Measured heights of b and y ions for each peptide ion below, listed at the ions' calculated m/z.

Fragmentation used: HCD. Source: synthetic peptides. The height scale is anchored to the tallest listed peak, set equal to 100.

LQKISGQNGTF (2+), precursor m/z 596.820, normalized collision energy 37
166.086 100 y1+
242.150 64 b2+
267.134 33 y2+
370.245 13 b3+
483.329 28 b4+
755.441 11 b7+
951.489 24 y9+

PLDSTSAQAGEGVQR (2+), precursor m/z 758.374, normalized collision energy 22
175.119 23 y1+
211.144 49 b2+
303.178 26 y2+
326.171 70 b3+
402.246 5 y3+
413.203 35 b4+
459.267 54 y4+
514.251 30 b5+
588.310 13 y5+
601.283 25 b6+
645.331 95 y6+
653.305 12 y13++
672.320 33 b7+
709.847 15 y14++
716.369 100 y7+
800.378 40 b8+
844.427 76 y8+
871.416 39 b9+
915.464 51 y9+
928.437 8 b10+
1002.496 82 y10+
1057.480 18 b11+
1103.544 30 y11+
1190.576 29 y12+
1213.570 13 b13+
1305.603 68 y13+
1341.628 11 b14+
1418.687 6 y14+

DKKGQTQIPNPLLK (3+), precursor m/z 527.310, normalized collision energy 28
147.113 5 y1+
244.129 2 b2+
260.197 3 y2+
329.680 1 b6++
341.218 26 y6++
372.224 1 b3+
393.709 15 b7++
397.760 2 y7++
450.251 24 b8++
470.334 10 y4+
498.777 1 b9++
512.313 1 y9++
555.799 5 b10++
557.304 2 b5+
584.377 3 y5+
604.325 1 b11++
658.352 2 b6+
660.867 4 b12++
668.901 5 y12++
681.429 100 y6+
717.409 2 b13++
786.410 11 b7+
794.513 11 y7+
899.495 7 b8+
922.572 1 y8+

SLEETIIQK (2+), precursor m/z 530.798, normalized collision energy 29
147.113 8 y1+
201.123 49 b2+
275.171 15 y2+
301.697 1 y5++
330.166 8 b3+
388.255 25 y3+
430.740 1 y7++
459.209 2 b4+
487.282 3 y8++
501.340 9 y4+
560.256 1 b5+
602.387 22 y5+
673.340 1 b6+
731.430 37 y6+
860.472 100 y7+
973.556 1 y8+

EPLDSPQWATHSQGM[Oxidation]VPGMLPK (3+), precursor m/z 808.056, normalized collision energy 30
147.113 17 y1+
227.103 4 b2+
244.166 100 y2+
357.250 10 y3+
455.214 3 b4+
642.364 43 y6+
649.323 4 y12++
699.847 4 y13++
735.366 12 y14++
741.433 5 y7+
828.405 18 y15++
892.435 5 y16++
940.961 24 y17++
945.490 11 y9+
984.477 14 y18++
1041.990 6 y19++
1073.548 5 y10+
1160.580 12 y11+